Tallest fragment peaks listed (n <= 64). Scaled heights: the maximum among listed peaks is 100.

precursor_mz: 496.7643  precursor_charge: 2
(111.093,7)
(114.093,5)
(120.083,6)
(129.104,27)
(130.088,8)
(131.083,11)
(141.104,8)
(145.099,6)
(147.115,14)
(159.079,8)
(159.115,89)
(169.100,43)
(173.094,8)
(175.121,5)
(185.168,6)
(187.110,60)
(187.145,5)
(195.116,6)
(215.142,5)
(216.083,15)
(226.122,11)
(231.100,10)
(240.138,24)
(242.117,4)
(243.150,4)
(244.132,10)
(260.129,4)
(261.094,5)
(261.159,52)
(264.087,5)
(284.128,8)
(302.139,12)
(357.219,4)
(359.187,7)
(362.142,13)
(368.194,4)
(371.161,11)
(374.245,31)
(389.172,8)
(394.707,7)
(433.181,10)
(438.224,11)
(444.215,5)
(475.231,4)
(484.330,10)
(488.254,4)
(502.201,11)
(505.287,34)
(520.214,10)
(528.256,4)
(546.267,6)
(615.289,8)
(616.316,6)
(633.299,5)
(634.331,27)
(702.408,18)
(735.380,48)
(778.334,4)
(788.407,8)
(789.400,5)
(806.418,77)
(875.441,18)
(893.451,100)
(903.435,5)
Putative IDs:
1. VSATEMLNK (high)
Chemical formula: C41H73N11O15S; Theoretical neutral mass: 991.5008 Da; Error: +13.3 ppm; Bonds covered: 8 of 8; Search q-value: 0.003; Cleavage: one end was not made by the enzyme; Order not shown by the fragments: none
Fragment annotation:
* 129.104 = y1-H2O
* 130.088 = y1-NH3
* 131.083 = int SA-CO
* 145.099 = int AT-CO
* 147.115 = y1
* 159.079 = int SA
* 159.115 = a2
* 169.100 = b2-H2O
* 173.094 = int AT
* 187.110 = b2
* 231.100 = int TE
* 240.138 = b3-H2O
* 242.117 = int SAT-H2O
* 243.150 = y2-H2O
* 244.132 = y2-NH3
* 260.129 = int SAT
* 261.094 = int EM
* 261.159 = y2
* 284.128 = int ATE-H2O
* 302.139 = int ATE
* 357.219 = y3-NH3
* 359.187 = y6-H2O 2+
* 362.142 = int TEM
* 368.194 = y6 2+
* 374.245 = y3
* 389.172 = int SATE
* 394.707 = y7-H2O 2+
* 433.181 = int ATEM
* 438.224 = y8-H2O 2+
* 475.231 = int TEML
* 488.254 = precursor-NH3 2+
* 505.287 = y4
* 616.316 = y5-H2O
* 634.331 = y5
* 735.380 = y6
* 788.407 = y7-H2O
* 806.418 = y7
* 875.441 = y8-H2O
* 893.451 = y8

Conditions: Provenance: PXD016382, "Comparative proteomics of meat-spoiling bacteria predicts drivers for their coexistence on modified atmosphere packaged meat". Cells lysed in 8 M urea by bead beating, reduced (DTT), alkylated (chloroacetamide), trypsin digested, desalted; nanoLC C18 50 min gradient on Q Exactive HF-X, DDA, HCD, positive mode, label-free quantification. Sample conditions: material: bacterial cells; medium: meat simulation medium; time: exponential growth phase. Proteins were subjected to digestion with trypsin. Which instrument and fragmentation? Q Exactive HF-X and HCD.